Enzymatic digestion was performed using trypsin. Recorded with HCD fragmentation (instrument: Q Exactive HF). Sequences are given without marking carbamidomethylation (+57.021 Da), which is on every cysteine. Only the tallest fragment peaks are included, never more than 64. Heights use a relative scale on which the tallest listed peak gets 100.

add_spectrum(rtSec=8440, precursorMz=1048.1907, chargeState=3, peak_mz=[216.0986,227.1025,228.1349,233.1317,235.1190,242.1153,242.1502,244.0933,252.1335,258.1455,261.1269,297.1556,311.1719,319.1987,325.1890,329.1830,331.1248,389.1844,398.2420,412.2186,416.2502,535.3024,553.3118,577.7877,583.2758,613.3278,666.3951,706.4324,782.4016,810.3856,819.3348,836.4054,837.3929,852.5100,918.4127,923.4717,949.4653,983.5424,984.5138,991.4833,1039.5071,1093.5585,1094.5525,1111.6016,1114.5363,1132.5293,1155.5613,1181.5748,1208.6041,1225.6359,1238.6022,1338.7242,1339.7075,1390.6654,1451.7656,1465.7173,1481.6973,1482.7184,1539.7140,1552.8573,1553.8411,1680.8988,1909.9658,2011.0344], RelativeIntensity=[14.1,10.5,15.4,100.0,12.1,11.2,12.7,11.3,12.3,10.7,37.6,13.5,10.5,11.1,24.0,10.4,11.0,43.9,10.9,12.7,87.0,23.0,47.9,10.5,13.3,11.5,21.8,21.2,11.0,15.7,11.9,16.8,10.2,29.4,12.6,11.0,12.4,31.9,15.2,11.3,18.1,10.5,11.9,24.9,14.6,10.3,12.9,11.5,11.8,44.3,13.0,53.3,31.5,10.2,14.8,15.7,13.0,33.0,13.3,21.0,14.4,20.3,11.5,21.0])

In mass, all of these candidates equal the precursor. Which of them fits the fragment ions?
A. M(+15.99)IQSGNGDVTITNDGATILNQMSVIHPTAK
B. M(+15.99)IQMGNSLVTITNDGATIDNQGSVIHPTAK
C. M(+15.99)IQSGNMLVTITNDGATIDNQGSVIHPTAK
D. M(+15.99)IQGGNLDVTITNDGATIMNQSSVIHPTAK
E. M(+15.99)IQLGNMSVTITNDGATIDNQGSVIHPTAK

Answer: A

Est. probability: 0.99
Annotated peaks: 216.0986 -> QS internal, 228.1349 -> LN internal, 233.1317 -> a2, 235.1190 -> HP internal, 242.1502 -> IQ internal, 244.0933 -> DGA internal, 261.1269 -> b2, 311.1719 -> IQS-H2O internal, 319.1987 -> y3, 325.1890 -> y6-NH3 2+, 329.1830 -> IQS internal, 331.1248 -> TND internal, 389.1844 -> b3, 398.2420 -> y4-H2O, 412.2186 -> b4-CH4SO, 416.2502 -> y4, 535.3024 -> y5-H2O, 553.3118 -> y5, 613.3278 -> y11 2+, 666.3951 -> y6, 819.3348 -> b8, 852.5100 -> y8, 918.4127 -> b9, 983.5424 -> y9, 1094.5525 -> y10-NH3, 1111.6016 -> y10, 1114.5363 -> b11-H2O, 1132.5293 -> b11, 1208.6041 -> y11-NH3, 1225.6359 -> y11, 1338.7242 -> y12, 1552.8573 -> y14, 1680.8988 -> y16, 1909.9658 -> y18, 2011.0344 -> y19